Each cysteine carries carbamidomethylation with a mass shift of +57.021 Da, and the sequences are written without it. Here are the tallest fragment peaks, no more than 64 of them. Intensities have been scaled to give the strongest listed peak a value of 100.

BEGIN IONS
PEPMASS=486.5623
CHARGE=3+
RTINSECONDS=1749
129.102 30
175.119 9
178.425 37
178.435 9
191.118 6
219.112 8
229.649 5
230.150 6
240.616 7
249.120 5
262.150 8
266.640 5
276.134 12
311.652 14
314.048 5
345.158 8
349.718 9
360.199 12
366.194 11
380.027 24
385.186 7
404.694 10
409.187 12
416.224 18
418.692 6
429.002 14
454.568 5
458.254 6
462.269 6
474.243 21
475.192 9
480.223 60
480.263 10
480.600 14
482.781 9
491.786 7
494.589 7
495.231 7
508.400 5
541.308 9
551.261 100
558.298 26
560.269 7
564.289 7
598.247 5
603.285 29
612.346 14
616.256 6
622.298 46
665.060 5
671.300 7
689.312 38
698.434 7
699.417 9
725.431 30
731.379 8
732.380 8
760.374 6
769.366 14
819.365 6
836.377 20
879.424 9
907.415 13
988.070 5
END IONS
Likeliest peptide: TKNSEEFAAAM(ox)SR [confident]
Theoretical neutral mass: 1456.6616 Da | Mass error: +2.3 ppm | Bond coverage: 9 of 12 | Species: Homo sapiens | Measured neutral mass: 1456.665 Da | Order not fixed by the main ion series: T1-K2, N3-E5
Assigned peaks: 551.26: y5; 480.22: y4; 622.30: y6; 689.31: b6; 558.30: y6-64; 836.38: b7; 416.22: y4-64; 311.65: y6^2; 769.37: y7; 907.42: b8; 276.13: y5^2; 409.19: y3; 175.12: y1; 879.42: a8; 345.16: b6^2; 262.15: y2; 219.11: int(FA); 671.30: b6-18; 385.19: y7^2; 560.27: b5; 240.62: y4^2; 230.15: b2; 418.69: b7^2; 191.12: int(FA-28)

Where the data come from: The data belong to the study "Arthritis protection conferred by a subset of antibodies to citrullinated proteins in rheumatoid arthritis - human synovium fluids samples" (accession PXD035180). The material is from Homo sapiens. Sample conditions: material: synovial fluid, immunoprecipitated; clinical group: rheumatoid arthritis. The digestion used trypsin. These are HCD spectra acquired on Orbitrap Fusion Lumos.